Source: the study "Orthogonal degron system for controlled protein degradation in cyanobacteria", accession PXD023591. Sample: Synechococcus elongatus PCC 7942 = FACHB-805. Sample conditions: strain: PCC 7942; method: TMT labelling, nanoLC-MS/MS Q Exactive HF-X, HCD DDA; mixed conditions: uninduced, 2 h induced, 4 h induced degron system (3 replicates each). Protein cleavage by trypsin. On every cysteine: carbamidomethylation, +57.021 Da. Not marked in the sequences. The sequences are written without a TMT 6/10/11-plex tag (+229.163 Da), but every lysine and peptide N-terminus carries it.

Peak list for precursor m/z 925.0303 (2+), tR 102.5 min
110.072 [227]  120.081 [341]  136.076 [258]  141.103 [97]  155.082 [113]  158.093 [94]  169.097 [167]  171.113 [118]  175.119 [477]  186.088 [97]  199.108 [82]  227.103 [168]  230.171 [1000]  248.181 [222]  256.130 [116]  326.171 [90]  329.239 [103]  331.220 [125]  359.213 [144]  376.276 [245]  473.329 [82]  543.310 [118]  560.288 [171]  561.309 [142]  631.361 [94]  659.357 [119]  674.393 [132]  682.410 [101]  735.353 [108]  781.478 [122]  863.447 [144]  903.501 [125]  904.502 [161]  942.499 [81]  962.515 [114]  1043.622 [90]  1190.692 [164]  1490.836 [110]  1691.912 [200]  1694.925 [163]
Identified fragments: y1 = 175.119, y10 = 1043.622, y11 = 1190.692, y14 = 1490.836, b1 = 359.213, b3 = 560.288, b4 = 659.357, b6 = 863.447, b7 = 962.515, y1-NH3 = 158.093, a1 = 331.220, a4 = 631.361, immonium F = 120.081, whole tag = 230.171
Putative IDs: {"ENSVFGVLSLLTGQR": 0.99}
Calculated mass: 1848.0308 Da
Error: +8.2 ppm
Share of listed intensity explained: 47%
Precursor neutral mass: 1848.046 Da
Residues whose order the peaks leave open: N2-S3, L8-Q14